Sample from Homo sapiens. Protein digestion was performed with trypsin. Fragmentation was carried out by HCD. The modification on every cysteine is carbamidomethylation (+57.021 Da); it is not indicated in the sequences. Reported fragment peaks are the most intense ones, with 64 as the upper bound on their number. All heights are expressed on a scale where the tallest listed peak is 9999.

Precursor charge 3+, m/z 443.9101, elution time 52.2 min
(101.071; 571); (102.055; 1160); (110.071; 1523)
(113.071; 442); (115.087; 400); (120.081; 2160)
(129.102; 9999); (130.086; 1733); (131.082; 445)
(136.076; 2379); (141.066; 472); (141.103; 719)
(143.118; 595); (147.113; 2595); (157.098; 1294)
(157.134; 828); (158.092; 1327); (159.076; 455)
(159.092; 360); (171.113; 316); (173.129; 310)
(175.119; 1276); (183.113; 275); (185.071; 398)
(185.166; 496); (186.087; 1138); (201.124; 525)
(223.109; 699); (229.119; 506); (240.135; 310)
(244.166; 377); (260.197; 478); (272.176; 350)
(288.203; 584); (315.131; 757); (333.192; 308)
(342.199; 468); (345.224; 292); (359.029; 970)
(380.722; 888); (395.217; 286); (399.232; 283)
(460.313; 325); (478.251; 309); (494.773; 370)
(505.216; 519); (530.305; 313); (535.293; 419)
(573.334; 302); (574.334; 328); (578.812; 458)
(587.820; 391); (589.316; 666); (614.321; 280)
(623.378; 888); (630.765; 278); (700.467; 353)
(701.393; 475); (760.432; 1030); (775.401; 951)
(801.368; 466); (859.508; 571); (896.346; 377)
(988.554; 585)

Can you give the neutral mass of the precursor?
That works out to 1328.708 Da: (m/z − 1.00728) × 3.

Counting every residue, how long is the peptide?
Peptide length = 12 residues.

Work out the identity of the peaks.
a2 = 129.102, y1 = 147.113, imm. Y = 136.076, y1-NH3 = 130.086, imm. H = 110.071, internal-NA-CO = 158.092, b2 = 157.098, imm. E = 102.055, internal-NA = 186.087, y6 = 760.432, y6^2 = 380.722, y5 = 623.378, internal-NAE = 315.131, y8 = 988.554, y7 = 859.508, internal-SL = 201.124, internal-EV = 229.119, y2 = 260.197, y10-NH3^2 = 578.812, y8^2 = 494.773, y4 = 460.313, y9^2 = 530.305, internal-SL-CO = 173.129, internal-SL-H2O = 183.113

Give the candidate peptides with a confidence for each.
1. GVNAEVHYSLLK [99%]

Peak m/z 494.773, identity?
Ion: y8^2. m/z: 494.773. Corresponds to the last 8 residues (EVHYSLLK), charge 2+.

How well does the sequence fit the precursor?
Taking 443.9102 as the calculated m/z, the error equals -0.3 ppm.

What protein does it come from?
Protocadherin Fat 2 (FAT2, Q9NYQ8), residues 1585 to 1596.